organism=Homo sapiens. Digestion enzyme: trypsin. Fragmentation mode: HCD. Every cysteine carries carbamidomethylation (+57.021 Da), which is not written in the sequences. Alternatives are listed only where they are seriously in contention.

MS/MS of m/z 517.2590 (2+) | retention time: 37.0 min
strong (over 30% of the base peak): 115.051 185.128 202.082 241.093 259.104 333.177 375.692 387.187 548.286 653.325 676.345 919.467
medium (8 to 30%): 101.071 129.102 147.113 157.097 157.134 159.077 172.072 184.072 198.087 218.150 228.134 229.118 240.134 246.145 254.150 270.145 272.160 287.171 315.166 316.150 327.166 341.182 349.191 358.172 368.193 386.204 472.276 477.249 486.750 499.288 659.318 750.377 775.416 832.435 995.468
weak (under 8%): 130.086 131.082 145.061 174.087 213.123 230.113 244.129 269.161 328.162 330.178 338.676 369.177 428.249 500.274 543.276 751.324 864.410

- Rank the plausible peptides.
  {"[Carbamyl]-ASGVQAQMAK": "99%"}

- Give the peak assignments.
  y1 = 147.113 | y2 = 218.150 | y3 = 349.191 | y4 = 477.249 | y5 = 548.286 | y6 = 676.345 | y6(2+) = 338.676 | y7 = 775.416 | y8 = 832.435 | y9 = 919.467 | b1 = 115.051 | b2 = 202.082 | b3 = 259.104 | b4 = 358.172 | y1-H2O = 129.102 | y1-NH3 = 130.086 | y6-NH3 = 659.318 | b2-H2O = 184.072 | b3-H2O = 241.093 | a2 = 174.087 | a4 = 330.178 | internal-SG = 145.061 | internal-GV = 157.097 | internal-VQ = 228.134 | internal-SGV = 244.129 | internal-QAQ = 328.162 | imm(Q) = 101.071

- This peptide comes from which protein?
  RNA-binding motif, single-stranded-interacting protein 1 (RBMS1, P29558), residues 125 to 134 (not unique: other genes encoding it, 1).

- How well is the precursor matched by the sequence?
  Against the calculated m/z of 517.2584, the error is +1.2 ppm.